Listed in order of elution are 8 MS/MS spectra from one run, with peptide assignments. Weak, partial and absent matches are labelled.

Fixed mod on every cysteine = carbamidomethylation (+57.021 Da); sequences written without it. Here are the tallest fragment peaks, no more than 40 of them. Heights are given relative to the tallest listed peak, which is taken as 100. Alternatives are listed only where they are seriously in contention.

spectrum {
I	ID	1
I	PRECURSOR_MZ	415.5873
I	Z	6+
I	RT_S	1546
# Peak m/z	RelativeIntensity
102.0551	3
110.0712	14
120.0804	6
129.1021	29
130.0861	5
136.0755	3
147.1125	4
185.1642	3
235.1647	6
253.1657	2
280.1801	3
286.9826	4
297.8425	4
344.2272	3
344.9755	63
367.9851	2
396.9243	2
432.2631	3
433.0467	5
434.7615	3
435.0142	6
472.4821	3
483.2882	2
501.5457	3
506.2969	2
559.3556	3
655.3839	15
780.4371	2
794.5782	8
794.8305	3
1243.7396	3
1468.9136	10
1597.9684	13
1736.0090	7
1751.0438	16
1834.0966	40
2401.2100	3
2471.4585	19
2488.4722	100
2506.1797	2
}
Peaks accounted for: immonium E 102.0551 | immonium H 110.0712 | y1-H2O 129.1021 | y1-NH3 130.0861 | y1 147.1125 | b4++ 235.1647 | b2-NH3 253.1657 | y5++ 280.1801 | b8+++ 297.8425 | y6++ 344.2272 | y5 559.3556 | b6 655.3839 | y13 1468.9136 | y14 1597.9684 | y16 1834.0966 | precursor 2488.4722
Sequence: IRKAADVHEVRKVLGEKGKNIK 0.90
Mass error: +1.6 ppm
Share of listed intensity explained: 59%
Cleavages seen: 7 of 21

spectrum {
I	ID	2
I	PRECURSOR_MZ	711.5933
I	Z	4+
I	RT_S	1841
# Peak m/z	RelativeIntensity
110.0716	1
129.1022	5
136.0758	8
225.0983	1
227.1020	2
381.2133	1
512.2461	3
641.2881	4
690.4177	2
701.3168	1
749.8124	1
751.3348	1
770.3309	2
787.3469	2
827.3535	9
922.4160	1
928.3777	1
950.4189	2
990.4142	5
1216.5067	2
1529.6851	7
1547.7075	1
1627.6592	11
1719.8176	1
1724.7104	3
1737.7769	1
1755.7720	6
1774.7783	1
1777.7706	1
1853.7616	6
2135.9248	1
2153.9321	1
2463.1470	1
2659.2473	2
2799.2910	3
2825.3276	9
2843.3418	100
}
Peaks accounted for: immonium H 110.0716 | immonium Y 136.0758 | y3 381.2133 | y6 690.4177 | b6 787.3469 | a7 922.4160 | b7 950.4189 | b14 1777.7706 | b18-H2O 2135.9248 | b18 2153.9321 | b21 2463.1470 | precursor 2843.3418
Sequence: YERHNSYTCEATHKTSTSPIVKSF 0.60

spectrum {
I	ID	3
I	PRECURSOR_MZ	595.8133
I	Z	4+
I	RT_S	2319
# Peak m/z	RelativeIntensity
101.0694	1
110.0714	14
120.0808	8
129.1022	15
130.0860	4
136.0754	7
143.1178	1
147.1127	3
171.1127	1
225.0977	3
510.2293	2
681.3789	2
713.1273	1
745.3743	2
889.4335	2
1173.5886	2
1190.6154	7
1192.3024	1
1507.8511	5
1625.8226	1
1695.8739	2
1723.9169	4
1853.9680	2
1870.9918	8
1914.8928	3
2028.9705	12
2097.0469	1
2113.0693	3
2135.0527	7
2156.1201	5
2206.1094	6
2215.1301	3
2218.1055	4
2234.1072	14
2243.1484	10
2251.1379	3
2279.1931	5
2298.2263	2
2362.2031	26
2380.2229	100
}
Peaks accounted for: immonium Q 101.0694 | immonium H 110.0714 | immonium F 120.0808 | y1-H2O 129.1022 | y1-NH3 130.0860 | immonium Y 136.0754 | y1 147.1127 | b2 225.0977 | b5 510.2293 | b19+++ 745.3743 | precursor++ 1190.6154 | y12 1507.8511 | y14 1723.9169 | y15-NH3 1853.9680 | y15 1870.9918 | b18 2135.0527 | y18 2156.1201 | a19 2206.1094 | b19 2234.1072 | y19 2243.1484 | precursor 2380.2229
Sequence: HSDAVFTDNYTRLRKQMAVK 0.90
Mass error: +5.2 ppm
Share of listed intensity explained: 75%
Cleavages seen: 7 of 19

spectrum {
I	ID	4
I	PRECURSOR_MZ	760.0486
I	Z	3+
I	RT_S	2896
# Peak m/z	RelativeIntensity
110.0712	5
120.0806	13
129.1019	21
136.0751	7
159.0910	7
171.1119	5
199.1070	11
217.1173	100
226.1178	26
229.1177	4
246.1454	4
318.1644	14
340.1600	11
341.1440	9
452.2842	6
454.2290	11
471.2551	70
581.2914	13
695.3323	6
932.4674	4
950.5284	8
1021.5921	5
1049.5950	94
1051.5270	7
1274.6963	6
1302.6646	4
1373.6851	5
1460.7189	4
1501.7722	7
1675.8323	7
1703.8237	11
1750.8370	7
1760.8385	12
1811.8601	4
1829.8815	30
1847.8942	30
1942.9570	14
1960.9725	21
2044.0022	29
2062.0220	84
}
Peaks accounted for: immonium W 159.0910 | a2 171.1119 | b2 199.1070 | y2 217.1173 | y3 318.1644 | b12 1302.6646 | b13 1373.6851 | b14 1460.7189 | a16 1675.8323 | b16 1703.8237 | b17 1760.8385 | b18-H2O 1829.8815 | b18 1847.8942 | b19-H2O 1942.9570 | b19 1960.9725 | b20-H2O 2044.0022 | b20 2062.0220
Sequence: PTKESKLGSTCLASGWGSITPT 0.90
Mass error: -3.1 ppm
Share of listed intensity explained: 53%
Cleavages seen: 9 of 21

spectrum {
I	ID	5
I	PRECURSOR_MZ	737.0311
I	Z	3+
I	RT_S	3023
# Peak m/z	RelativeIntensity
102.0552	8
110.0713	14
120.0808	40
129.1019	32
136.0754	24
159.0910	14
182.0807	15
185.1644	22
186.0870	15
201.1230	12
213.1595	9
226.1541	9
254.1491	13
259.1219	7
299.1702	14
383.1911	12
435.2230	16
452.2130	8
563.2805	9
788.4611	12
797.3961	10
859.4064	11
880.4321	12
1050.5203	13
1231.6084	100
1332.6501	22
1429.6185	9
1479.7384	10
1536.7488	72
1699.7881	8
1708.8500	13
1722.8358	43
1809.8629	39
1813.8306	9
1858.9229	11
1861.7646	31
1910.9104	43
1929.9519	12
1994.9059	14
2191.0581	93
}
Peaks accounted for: immonium E 102.0552 | immonium F 120.0808 | immonium Y 136.0754 | immonium W 159.0910 | y1 182.0807 | b2 186.0870 | PK internal 226.1541 | PGV internal 254.1491 | b3 299.1702 | b4-NH3 383.1911 | y4 435.2230 | y7 788.4611 | b8-H2O 859.4064 | y11 1231.6084 | y12 1332.6501 | y13 1479.7384 | y14 1536.7488 | y15 1722.8358 | y16 1809.8629 | y17 1910.9104
Sequence: QGITSWGFTPCGEPKKPGVY 0.99
Mass error: +1.9 ppm
Share of listed intensity explained: 60%
Cleavages seen: 11 of 19

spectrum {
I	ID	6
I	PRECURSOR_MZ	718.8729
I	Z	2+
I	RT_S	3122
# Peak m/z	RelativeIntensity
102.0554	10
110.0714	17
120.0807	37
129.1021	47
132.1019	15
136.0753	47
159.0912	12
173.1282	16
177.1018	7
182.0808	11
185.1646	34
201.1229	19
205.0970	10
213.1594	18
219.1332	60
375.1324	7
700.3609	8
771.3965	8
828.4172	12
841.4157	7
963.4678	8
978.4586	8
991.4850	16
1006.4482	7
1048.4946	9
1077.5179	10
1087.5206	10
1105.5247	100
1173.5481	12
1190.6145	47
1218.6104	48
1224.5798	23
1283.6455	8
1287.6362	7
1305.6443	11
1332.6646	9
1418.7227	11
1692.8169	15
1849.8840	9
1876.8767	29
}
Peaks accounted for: y1 132.1019 | immonium Y 136.0753 | a2 185.1646 | y2-H2O 201.1229 | b2 213.1594 | y2 219.1332 | b6 700.3609 | b7 771.3965 | b8 828.4172 | b9 991.4850 | b10 1048.4946 | b11-H2O 1087.5206 | b11 1105.5247 | a12 1190.6145 | b12 1218.6104 | y12 1224.5798 | b13-H2O 1287.6362 | b13 1305.6443
Sequence: IVDTRDAGYGGISL 0.99
Mass error: +0.4 ppm
Share of listed intensity explained: 62%
Cleavages seen: 9 of 13

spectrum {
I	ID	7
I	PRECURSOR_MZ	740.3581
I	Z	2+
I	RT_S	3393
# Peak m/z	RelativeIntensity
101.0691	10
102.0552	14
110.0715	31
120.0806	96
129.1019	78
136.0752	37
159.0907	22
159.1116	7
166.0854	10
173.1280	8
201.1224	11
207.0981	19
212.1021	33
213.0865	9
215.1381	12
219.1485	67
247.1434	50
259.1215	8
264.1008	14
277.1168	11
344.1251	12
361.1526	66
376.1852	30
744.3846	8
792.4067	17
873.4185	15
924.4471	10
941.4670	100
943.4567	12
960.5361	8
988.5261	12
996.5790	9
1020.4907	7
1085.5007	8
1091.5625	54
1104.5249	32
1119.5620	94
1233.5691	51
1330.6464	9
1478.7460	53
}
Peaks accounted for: immonium E 102.0552 | immonium F 120.0806 | immonium Y 136.0752 | PN internal 212.1021 | a2 219.1485 | b2 247.1434 | y2 264.1008 | FE internal 277.1168 | y3-NH3 344.1251 | y3 361.1526 | b3 376.1852 | b6 792.4067 | y8-NH3 924.4471 | y8 941.4670 | b8 988.5261 | a9 1091.5625 | y9 1104.5249 | b9 1119.5620 | y10 1233.5691 | b11 1330.6464
Sequence: VFEYPRPVMPNM 0.99
Mass error: -2.3 ppm
Share of listed intensity explained: 70%
Cleavages seen: 8 of 11

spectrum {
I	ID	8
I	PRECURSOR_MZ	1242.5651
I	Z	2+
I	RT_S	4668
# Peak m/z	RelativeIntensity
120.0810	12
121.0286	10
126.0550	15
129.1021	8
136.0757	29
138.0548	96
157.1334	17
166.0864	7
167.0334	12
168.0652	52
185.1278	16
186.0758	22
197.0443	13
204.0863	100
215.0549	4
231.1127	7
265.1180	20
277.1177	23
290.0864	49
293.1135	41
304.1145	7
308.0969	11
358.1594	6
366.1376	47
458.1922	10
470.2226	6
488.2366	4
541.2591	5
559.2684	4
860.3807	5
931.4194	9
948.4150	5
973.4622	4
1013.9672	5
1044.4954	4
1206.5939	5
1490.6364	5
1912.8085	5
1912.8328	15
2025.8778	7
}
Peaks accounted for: immonium F 120.0810 | immonium Y 136.0757 | a2 157.1334 | y1 166.0864 | b2 185.1278 | y2-H2O 277.1177 | y3 458.1922 | b5-H2O 470.2226 | b5 488.2366 | b6-H2O 541.2591 | b6 559.2684 | b17-H2O++ 948.4150 | b18++ 1013.9672
Sequence: ALSTDAFNYATYHTLDEIYEF 0.90
Mass error: -0.5 ppm
Share of listed intensity explained: 20%
Cleavages seen: 5 of 20

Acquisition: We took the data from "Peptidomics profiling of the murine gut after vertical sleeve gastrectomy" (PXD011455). The sample was taken from Mus musculus. Experimental condition: extract: 80% acetonitrile supernatant, HLB solid phase extraction, reduced and alkylated peptides. The experiment did not involve protease digestion of the sample. MS used: Q Exactive.